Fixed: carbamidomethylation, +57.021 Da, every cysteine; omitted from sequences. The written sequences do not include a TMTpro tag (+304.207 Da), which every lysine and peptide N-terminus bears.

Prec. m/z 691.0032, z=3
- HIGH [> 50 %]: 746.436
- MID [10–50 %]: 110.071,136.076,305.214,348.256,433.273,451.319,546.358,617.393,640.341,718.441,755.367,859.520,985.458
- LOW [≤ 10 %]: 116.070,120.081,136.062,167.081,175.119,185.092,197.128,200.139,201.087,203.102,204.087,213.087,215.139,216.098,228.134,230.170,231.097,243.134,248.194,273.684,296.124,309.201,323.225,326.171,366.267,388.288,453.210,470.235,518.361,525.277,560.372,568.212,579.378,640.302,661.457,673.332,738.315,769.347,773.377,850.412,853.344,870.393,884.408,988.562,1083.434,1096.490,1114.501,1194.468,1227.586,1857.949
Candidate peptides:
1. QLAELETEDGLRES(ph)P - 0.99
Modified residues: phosphorylation on S14
Formula: C78[13C]7H141N20[15N]2O35P
Theoretical neutral mass: 2069.9843 Da
Mass error: +1.7 ppm
Source protein: Myotubularin-related protein 9 (Mtmr9, A6K6G4)
Taxon: Rattus norvegicus
Neutral mass: 2069.988 Da
Annotation: 746.436 -> b4, 546.358 -> b2, 617.393 -> b3, 433.273 -> b1, 859.520 -> b5, 985.458 -> y9-H3PO4, 640.341 -> y6-H3PO4, 755.367 -> y7-H3PO4, 305.214 -> cleaved tag, 718.441 -> a4, 116.070 -> y1, 884.408 -> y8-H3PO4, 853.344 -> y7, 1114.501 -> y10-H3PO4, 1083.434 -> y9, 988.562 -> b6, 185.092 -> y2-H3PO4, 243.134 -> internal EL, 215.139 -> internal EL-CO, 738.315 -> y6, 213.087 -> internal ET-H2O, 1857.949 -> b14-H3PO4, 231.097 -> internal ET, 201.087 -> internal AE, 518.361 -> a2, 568.212 -> y4, 470.235 -> y4-H3PO4, 1227.586 -> y11-H3PO4, 203.102 -> internal ET-CO, 1194.468 -> y10-H2O

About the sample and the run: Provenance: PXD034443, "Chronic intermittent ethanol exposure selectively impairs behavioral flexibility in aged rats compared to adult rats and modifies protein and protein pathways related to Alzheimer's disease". Taxon: Rattus norvegicus. Conditions of this sample: material: hippocampus; time: aged (70 weeks old at start); extract: phosphopeptide enrichment; tmt mix: ethanol gavage and water gavage rats; fraction: 5. Proteins were digested with trypsin. Tandem mass spectra were obtained on Q Exactive HF.